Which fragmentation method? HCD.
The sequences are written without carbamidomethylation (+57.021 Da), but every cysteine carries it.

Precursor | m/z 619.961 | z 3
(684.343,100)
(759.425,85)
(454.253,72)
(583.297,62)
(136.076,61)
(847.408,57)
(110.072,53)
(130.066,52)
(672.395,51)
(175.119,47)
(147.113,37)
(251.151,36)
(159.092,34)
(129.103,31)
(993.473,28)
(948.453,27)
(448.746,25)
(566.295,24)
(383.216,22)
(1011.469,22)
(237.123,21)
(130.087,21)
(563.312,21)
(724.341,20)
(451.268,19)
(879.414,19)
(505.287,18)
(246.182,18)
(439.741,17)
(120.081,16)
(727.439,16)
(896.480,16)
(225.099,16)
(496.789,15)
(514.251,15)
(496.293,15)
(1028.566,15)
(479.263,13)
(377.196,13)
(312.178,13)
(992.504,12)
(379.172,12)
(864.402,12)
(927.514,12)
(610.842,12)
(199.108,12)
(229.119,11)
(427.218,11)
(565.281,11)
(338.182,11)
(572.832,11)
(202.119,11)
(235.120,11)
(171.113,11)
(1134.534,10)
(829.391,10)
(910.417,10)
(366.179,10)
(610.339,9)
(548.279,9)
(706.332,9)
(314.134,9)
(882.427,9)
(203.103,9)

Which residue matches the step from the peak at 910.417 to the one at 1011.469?
Measured gap 101.052 versus residue mass 101.048: a match to threonine (T).

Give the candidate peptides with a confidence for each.
GPSHPTFWTYTEAAHR (99%)

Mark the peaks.
ion	m/z
imm H	110.072
imm F	120.081
imm Y	136.076
imm W	159.092
internal PT-CO	171.113
y1	175.119
internal PT	199.108
internal SH	225.099
internal HP	235.120
y2	312.178
b4	379.172
y3	383.216
y4	454.253
y5-H2O	565.281
y5	583.297
y6	684.343
b7-H2O	706.332
b7	724.341
y7-H2O	829.391
y7	847.408
a8	882.427
b8	910.417
y8	948.453
b9	1011.469
y9	1134.534

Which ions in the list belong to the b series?
b4, b7, b8 and b9.